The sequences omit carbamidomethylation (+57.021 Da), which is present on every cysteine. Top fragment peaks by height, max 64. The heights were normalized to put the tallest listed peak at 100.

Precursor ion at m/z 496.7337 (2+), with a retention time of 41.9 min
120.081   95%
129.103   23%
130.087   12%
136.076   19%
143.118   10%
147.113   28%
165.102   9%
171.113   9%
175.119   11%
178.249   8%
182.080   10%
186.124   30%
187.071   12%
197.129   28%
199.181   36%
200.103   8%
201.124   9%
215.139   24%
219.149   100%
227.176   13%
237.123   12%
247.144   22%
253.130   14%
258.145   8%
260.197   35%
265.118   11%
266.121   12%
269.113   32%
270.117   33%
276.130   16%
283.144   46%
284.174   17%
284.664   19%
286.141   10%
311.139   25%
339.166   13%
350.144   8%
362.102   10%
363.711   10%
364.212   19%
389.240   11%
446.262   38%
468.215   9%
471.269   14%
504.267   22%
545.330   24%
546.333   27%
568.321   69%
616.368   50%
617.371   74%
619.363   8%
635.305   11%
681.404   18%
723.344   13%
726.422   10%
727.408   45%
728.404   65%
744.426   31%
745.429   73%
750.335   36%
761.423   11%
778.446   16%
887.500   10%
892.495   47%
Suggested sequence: ELDMDLEK
P(correct): 0.90
PTMs: none
Molecular formula: C41H69N9O17S
Calculated monoisotopic mass: 991.4532 Da
Precursor error: -0.4 ppm
Cleavages seen: 5 of 7
Measured neutral mass: 991.453 Da
Ion assignments:
129.103: y_1-H2O+
130.087: y_1-NH3+
147.113: y_1+
215.139: a_2+
258.145: y_2-H2O+
389.240: y_3+
504.267: y_4+
635.305: y_5+
750.335: y_6+

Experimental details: Organism: Moorella thermoacetica ATCC 39073. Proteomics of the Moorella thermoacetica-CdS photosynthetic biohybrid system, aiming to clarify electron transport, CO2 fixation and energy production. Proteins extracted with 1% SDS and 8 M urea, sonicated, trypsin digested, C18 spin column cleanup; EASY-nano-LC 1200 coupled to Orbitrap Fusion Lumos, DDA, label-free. Enzymatic digestion was performed using trypsin. Acquisition: HCD on Orbitrap Fusion Lumos.